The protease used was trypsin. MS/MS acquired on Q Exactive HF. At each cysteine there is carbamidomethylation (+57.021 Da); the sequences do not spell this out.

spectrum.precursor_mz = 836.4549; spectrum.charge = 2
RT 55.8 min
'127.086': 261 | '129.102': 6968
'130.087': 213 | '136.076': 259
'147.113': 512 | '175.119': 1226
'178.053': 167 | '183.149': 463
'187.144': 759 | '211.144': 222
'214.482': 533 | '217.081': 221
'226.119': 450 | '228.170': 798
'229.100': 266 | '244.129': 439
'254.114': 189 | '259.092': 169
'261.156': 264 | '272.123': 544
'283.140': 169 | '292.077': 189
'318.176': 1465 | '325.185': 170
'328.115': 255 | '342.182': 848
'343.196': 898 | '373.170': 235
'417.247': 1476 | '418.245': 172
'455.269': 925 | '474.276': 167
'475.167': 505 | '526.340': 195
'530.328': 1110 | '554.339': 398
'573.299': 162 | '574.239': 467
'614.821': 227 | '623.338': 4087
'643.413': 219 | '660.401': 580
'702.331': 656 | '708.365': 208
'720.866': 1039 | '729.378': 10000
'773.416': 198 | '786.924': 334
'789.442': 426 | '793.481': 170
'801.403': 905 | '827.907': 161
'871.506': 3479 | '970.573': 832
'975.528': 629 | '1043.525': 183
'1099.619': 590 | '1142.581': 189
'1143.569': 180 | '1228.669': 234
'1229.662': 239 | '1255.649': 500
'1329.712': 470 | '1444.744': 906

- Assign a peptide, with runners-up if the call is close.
  VKDTEEVPMILVGNK 0.99

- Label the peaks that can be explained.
  y1-H2O: 129.102
y8: 871.506
y4: 417.247
y3: 318.176
y5: 530.328
int(PMIL): 455.269
y13: 1444.744
b7: 801.403
b3: 343.196
int(PMI): 342.182
y9: 970.573
b2: 228.170
b6: 702.331
y10: 1099.619
y1: 147.113
int(DTEE): 475.167
b11: 1255.649
y12: 1329.712
y2-NH3: 244.129
int(PMILV): 554.339
y14²⁺: 786.924
y2: 261.156
y11+i: 1229.662
y11: 1228.669
b2-NH3: 211.144
y6: 643.413
y1-NH3: 130.087
b10: 1142.581
b3-H2O: 325.185
b5: 573.299

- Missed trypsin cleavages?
  1; cleavage was missed after K2.